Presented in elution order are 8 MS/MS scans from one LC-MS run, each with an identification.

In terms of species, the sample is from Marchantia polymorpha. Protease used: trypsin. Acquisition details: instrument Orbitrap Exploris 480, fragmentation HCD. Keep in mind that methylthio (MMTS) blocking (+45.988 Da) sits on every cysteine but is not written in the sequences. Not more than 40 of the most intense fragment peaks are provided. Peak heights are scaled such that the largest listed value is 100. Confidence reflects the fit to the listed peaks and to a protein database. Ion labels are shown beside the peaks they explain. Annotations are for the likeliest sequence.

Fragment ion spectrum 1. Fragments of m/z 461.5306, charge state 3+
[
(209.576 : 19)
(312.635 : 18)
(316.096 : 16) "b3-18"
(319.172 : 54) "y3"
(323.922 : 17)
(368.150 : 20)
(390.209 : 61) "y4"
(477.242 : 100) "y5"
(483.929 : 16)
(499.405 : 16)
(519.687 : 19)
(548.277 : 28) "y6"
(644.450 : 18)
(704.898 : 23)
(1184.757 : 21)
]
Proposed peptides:
1) EGM[Oxidation]KDEEASAGSR (0.90)
Modified residues: oxidation on M3; Molecular formula: C52H87N17O25S; Calculated monoisotopic mass: 1381.5780 Da

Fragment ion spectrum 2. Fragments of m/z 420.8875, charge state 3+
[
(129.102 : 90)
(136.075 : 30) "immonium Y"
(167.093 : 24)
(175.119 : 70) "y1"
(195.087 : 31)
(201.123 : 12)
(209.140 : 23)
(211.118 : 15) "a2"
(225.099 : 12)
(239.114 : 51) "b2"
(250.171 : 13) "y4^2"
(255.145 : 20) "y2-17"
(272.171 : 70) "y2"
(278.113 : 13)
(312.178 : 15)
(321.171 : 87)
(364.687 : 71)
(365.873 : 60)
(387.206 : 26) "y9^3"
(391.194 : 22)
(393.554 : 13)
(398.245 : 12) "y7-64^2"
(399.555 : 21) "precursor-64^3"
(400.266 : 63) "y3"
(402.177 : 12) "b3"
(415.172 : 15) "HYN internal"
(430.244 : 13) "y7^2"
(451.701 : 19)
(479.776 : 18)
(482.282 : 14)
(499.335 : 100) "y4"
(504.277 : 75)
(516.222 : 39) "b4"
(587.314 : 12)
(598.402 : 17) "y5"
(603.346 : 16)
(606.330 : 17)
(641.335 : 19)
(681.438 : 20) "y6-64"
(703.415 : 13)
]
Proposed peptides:
1) THYNM[Oxidation]VVKPR (0.99)
Modified residues: oxidation on M5; Molecular formula: C55H89N17O15S; Calculated monoisotopic mass: 1259.6445 Da

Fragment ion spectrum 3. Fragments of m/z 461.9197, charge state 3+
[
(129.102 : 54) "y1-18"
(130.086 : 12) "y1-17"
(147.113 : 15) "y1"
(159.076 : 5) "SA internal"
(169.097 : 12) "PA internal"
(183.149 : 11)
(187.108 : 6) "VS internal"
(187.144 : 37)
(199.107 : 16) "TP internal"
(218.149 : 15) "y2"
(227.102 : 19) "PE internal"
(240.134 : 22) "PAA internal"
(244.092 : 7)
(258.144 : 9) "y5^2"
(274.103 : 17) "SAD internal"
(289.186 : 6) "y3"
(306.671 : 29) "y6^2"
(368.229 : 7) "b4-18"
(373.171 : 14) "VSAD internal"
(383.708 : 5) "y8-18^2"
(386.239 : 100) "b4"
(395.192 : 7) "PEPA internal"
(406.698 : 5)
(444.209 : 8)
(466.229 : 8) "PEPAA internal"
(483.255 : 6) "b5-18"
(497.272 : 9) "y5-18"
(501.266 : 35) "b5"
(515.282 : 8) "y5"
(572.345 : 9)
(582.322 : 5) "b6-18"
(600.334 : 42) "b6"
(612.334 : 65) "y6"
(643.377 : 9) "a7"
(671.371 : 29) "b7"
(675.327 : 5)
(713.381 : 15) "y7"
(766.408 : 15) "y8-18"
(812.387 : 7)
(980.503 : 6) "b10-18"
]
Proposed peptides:
1) KVSADVATPEPAAK (0.99)
Modified residues: none; Molecular formula: C60H102N16O21; Calculated monoisotopic mass: 1382.7405 Da; Species: Marchantia polymorpha

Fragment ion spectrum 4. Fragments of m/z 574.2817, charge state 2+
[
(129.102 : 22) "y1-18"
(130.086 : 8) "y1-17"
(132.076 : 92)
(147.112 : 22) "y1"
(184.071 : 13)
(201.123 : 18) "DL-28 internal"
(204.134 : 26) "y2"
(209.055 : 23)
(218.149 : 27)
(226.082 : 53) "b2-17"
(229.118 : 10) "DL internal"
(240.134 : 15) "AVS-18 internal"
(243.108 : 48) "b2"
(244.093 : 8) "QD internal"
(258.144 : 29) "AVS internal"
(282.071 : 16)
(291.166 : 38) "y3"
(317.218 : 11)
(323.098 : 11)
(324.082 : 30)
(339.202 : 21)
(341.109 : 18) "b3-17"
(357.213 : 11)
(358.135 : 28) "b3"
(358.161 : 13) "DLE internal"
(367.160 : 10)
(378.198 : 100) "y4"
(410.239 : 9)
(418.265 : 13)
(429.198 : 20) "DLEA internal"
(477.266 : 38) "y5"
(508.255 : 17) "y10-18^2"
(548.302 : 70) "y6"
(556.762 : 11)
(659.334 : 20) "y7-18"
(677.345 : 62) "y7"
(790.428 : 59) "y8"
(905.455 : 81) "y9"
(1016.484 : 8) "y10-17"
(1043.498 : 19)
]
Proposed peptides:
1) NQDLEAVSSGK (0.99)
Modified residues: none; Molecular formula: C46H78N14O20; Calculated monoisotopic mass: 1146.5517 Da; Species: Marchantia polymorpha

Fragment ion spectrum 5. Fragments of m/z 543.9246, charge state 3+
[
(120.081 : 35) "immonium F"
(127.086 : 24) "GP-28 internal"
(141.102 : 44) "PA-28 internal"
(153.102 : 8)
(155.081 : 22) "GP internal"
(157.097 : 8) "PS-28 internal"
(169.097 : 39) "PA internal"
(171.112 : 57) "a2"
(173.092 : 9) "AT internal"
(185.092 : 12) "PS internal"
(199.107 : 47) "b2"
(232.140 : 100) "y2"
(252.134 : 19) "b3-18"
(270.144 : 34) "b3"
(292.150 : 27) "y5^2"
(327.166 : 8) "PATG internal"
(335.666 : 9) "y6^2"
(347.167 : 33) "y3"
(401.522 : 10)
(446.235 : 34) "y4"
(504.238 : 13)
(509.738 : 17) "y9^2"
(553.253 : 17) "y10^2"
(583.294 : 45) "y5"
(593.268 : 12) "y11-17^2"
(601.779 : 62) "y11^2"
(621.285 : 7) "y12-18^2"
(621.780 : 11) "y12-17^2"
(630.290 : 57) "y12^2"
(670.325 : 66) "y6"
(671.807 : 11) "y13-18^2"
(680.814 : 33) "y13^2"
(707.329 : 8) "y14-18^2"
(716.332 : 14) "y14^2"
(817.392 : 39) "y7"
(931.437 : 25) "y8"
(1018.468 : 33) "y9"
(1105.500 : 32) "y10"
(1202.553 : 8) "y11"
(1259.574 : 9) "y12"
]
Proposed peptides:
1) TPATGPSSNFSHVDGR (0.99)
Modified residues: none; Molecular formula: C68H104N22O25; Calculated monoisotopic mass: 1628.7543 Da; Species: Marchantia polymorpha

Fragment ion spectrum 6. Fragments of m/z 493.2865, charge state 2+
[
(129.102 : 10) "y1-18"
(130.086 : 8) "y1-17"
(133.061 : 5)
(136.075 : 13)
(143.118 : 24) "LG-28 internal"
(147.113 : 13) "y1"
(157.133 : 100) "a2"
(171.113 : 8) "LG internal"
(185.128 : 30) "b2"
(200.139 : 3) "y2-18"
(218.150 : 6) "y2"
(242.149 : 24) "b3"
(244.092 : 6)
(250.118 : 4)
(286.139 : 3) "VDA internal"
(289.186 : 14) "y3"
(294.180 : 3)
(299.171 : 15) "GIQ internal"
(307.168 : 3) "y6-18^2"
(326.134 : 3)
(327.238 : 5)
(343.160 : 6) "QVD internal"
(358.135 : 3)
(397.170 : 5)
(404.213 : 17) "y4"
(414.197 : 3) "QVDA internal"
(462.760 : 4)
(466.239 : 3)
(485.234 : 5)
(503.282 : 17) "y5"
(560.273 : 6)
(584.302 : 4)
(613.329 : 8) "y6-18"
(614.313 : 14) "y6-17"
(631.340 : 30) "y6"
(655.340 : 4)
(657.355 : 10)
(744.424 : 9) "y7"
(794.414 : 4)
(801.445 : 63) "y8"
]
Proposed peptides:
1) ALGIQVDAAK (0.99)
Modified residues: none; Molecular formula: C43H76N12O14; Calculated monoisotopic mass: 984.5604 Da; Species: Marchantia polymorpha

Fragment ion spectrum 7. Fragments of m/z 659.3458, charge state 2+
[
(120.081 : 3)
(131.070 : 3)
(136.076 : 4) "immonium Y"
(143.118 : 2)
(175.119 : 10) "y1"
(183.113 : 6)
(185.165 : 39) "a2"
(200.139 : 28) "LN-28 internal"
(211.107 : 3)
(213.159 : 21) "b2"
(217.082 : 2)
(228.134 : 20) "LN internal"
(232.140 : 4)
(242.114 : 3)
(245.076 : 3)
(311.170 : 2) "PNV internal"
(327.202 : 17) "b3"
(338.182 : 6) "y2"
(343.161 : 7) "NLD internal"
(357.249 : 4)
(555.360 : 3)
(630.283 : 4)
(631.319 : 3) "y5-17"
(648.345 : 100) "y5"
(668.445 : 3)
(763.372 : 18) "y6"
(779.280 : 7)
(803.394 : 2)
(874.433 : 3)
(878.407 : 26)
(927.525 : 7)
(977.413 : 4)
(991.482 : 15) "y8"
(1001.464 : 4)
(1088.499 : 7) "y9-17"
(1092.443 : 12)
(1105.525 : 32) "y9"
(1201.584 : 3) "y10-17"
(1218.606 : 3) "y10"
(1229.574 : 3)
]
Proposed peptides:
1) VLNLDDPNVYR (0.90)
Modified residues: none; Molecular formula: C58H92N16O19; Calculated monoisotopic mass: 1316.6725 Da

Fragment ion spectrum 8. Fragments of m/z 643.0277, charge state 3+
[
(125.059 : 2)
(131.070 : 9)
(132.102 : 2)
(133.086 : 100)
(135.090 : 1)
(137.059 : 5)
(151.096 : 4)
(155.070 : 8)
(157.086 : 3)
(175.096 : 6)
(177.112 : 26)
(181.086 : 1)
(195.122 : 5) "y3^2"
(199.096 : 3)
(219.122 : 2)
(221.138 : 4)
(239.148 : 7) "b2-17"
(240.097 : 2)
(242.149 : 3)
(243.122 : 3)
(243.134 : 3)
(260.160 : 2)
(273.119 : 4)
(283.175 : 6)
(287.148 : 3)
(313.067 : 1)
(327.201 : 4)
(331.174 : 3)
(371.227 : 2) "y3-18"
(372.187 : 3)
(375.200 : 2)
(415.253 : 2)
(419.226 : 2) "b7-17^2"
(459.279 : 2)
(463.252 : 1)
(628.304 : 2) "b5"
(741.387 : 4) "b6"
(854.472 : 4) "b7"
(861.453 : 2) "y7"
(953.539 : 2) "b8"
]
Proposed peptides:
1) RVNEELLVLTEELLEK (0.90)
Modified residues: none; Molecular formula: C85H147N21O29; Calculated monoisotopic mass: 1926.0674 Da